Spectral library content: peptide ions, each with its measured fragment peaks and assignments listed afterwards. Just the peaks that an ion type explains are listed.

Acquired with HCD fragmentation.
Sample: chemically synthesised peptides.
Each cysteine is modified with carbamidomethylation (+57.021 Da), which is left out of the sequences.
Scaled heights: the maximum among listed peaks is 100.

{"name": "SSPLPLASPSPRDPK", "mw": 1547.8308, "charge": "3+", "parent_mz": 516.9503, "productMz": [129.10, 130.09, 147.08, 147.11, 175.07, 183.15, 185.09, 211.14, 226.15, 244.17, 254.11, 272.12, 282.18, 369.21, 553.27, 582.82, 612.35, 639.36, 699.37, 796.43, 883.46, 954.50, 1067.58, 1164.64], "rel": [15, 4, 22, 16, 11, 100, 3, 51, 15, 96, 16, 6, 18, 10, 15, 13, 5, 4, 3, 33, 19, 31, 8, 7], "assignment": ["y1-H2O", "y1-NH3", "a2", "y1", "b2", "int(PL-CO)", "int(SP)", "int(PL)", "y2-H2O", "y2", "b3-H2O", "b3", "int(PLA)", "int(PLAS)", "int(PSPRD)", "y11^2", "y5", "y12^2", "y6", "y7", "y8", "y9", "y10", "y11"]}
Conf.: 99%

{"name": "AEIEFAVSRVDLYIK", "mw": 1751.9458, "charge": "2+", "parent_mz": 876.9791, "productMz": [120.08, 129.10, 130.09, 136.08, 147.11, 173.09, 201.09, 215.14, 243.13, 249.16, 260.20, 277.15, 314.17, 348.15, 423.26, 443.21, 536.35, 993.57, 1003.52, 1092.64, 1163.68, 1217.62, 1310.75, 1330.70, 1439.79, 1465.77, 1493.76], "rel": [10, 35, 40, 59, 56, 34, 95, 15, 30, 18, 40, 10, 31, 11, 13, 18, 12, 19, 9, 21, 38, 100, 37, 36, 29, 43, 32], "assignment": ["immonium F", "y1-H2O", "y1-NH3", "immonium Y", "y1", "a2", "b2", "int(EI-CO)", "int(EI)", "int(LY-CO)", "y2", "int(LY)", "b3", "int(EFA)", "y3", "b4", "y4", "y8", "b9", "y9", "y10", "b11", "y11", "b12", "y12", "a13", "b13"]}
Conf.: 99%

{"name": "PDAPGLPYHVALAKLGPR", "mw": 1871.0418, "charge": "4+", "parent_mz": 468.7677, "productMz": [110.07, 136.08, 155.08, 175.12, 185.09, 209.14, 213.09, 237.13, 255.14, 268.17, 272.17, 284.13, 301.13, 312.17, 329.19, 398.18, 438.20, 442.28, 497.25, 523.29, 528.28, 531.33, 551.28, 568.29, 570.37, 641.41, 661.39, 754.49, 825.53, 924.60, 1061.66], "rel": [86, 10, 55, 22, 37, 33, 88, 27, 11, 21, 12, 42, 24, 13, 66, 37, 21, 82, 15, 20, 10, 41, 14, 19, 25, 36, 28, 30, 100, 53, 13], "assignment": ["immonium H", "immonium Y", "int(PG)", "y1", "a2", "int(HV-CO)", "b2", "int(HV)", "y2-NH3", "int(PGL)", "y2", "b3", "int(YH)", "y3-NH3", "y3", "int(PYH)", "b5", "y4", "int(PYHV)", "a6", "int(PGLPY)", "y10^2", "b6", "int(PYHVA)", "y5", "y6", "y12^2", "y7", "y8", "y9", "y10"]}
Conf.: 99%